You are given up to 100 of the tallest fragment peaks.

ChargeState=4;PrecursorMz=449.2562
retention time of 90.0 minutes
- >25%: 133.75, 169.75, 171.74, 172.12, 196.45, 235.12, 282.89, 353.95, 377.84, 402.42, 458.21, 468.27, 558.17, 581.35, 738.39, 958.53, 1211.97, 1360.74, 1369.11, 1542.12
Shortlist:
- HPPLTGGDPVPRQVPVK | 60%
Peak annotations:
y(3)++: 172.12
b(2): 235.12

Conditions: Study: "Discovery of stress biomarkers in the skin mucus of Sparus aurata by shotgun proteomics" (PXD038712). Source organism: Sparus aurata. Experimental condition: material: skin mucus; treatment: hypoxia. The sample was digested using trypsin. Acquired on Q Exactive.